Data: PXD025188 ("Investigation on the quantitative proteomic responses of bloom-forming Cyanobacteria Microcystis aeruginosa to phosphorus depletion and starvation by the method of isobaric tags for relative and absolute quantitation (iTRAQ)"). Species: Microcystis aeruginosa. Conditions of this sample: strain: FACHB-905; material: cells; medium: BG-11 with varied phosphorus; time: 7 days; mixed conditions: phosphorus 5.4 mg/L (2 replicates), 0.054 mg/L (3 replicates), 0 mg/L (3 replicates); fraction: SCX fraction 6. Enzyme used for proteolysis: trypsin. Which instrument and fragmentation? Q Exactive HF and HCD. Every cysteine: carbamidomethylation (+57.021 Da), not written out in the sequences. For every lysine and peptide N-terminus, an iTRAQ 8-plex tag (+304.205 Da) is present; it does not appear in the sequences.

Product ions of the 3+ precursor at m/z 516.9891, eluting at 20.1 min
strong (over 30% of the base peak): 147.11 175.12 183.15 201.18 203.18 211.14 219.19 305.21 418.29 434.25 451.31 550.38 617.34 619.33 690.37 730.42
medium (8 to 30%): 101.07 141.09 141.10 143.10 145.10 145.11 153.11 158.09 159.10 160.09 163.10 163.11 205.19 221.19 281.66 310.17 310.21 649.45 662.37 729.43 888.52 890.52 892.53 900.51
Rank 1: EQGAPIVVK - confident
Mods: only the fixed ones | Precursor mass error: -2.7 ppm | Explained intensity: 38% | Backbone bonds with an ion: 6 of 8 | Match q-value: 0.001 | Source protein: Phosphoribosylamine--glycine ligase (purD, B0JGD2) | Protein positions: 137-145 | Species: Microcystis aeruginosa | Residues whose order the peaks leave open: Q2-G3, P5-I6
Annotated peaks:
451.31  y1
690.37  b4
619.33  b3
550.38  y2
434.25  b1
305.21  whole tag
662.37  a4
649.45  y3
900.51  b6
101.07  immonium Q
310.21  internal PIV